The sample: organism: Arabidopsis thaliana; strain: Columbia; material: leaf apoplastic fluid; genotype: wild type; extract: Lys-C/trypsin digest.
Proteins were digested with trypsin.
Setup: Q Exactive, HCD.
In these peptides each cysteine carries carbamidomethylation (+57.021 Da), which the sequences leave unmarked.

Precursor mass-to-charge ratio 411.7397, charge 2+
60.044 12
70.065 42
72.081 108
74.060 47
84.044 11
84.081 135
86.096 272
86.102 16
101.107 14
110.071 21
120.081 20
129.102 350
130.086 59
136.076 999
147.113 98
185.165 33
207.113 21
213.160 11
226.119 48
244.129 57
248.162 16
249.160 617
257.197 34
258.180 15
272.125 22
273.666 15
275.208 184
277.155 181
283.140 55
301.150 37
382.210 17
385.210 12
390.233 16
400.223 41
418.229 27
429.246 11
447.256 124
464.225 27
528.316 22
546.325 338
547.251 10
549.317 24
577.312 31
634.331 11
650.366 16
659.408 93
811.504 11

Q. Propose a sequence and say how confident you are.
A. YLVGDKK [firm]

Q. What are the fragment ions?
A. 72.08 = immonium V; 84.08 = immonium K-17; 86.10 = immonium L/I; 101.11 = immonium K; 129.10 = y(1)-18; 130.09 = y(1)-17; 136.08 = immonium Y; 147.11 = y(1); 185.17 = int. LV-28; 213.16 = int. LV; 244.13 = int. DK; 249.16 = a(2); 257.20 = y(2)-18; 258.18 = y(2)-17; 272.13 = int. VGD; 273.67 = y(5)^2; 275.21 = y(2); 277.16 = b(2); 301.15 = int. GDK; 385.21 = int. LVGD; 390.23 = y(3); 400.22 = int. VGDK; 429.25 = y(4)-18; 447.26 = y(4); 528.32 = y(5)-18; 546.33 = y(5); 659.41 = y(6)

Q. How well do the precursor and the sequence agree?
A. Calculated m/z 411.7396 implies an error of +0.2 ppm.

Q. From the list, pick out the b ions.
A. b2.

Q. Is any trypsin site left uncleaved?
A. Cleavage did not occur after K6; the total is 1.

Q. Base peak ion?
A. Ion: immonium Y. m/z: 136.076. Corresponds to the immonium ion of tyrosine.